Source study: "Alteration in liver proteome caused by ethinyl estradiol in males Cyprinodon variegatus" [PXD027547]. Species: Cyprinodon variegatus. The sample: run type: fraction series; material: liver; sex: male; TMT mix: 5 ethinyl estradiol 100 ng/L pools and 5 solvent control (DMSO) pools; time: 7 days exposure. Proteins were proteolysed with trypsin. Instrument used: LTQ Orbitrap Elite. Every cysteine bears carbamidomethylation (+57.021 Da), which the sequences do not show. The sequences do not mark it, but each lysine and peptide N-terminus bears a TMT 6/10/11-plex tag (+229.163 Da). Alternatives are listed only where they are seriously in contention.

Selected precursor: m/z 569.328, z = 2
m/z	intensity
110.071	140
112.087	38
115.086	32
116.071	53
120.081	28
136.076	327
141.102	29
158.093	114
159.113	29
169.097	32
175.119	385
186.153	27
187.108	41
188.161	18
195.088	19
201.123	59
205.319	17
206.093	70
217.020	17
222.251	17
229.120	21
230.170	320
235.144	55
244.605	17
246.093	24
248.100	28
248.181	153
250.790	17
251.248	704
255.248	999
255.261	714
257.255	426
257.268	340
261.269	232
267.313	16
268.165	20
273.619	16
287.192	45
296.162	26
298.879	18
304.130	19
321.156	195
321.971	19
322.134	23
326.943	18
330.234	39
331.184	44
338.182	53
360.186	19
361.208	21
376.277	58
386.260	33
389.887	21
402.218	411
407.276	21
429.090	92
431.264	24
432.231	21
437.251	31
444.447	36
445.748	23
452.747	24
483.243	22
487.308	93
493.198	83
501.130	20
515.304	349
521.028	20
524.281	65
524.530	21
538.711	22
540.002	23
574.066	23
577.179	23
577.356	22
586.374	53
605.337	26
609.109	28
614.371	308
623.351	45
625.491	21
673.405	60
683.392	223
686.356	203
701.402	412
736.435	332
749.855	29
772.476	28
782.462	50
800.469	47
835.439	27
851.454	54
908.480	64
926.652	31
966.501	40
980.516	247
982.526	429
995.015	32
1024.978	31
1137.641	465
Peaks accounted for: [(112.087, "Imm-R-NH3"), (136.076, "Imm-Y"), (158.093, "y1-NH3"), (175.119, "y1"), (230.170, "cleaved tag"), (287.192, "b1"), (321.156, "y2-NH3"), (338.182, "y2"), (402.218, "b2"), (437.251, "y3"), (487.308, "a3"), (515.304, "b3"), (524.281, "y4"), (586.374, "a4"), (605.337, "y5-H2O"), (614.371, "b4"), (623.351, "y5"), (673.405, "a5"), (683.392, "b5-H2O"), (701.402, "b5"), (736.435, "y6"), (772.476, "a6"), (782.462, "b6-H2O"), (800.469, "b6"), (851.454, "y7"), (1137.641, "prec")]
Candidate peptides: {"GDIVSVYR": "99%"}
Modified residues: only the fixed ones
Formula: C48[13C]4H85N12[15N]O15
Calculated mass: 1136.6393 Da
Neutral mass: 1136.641 Da
Stretches of unproven order: none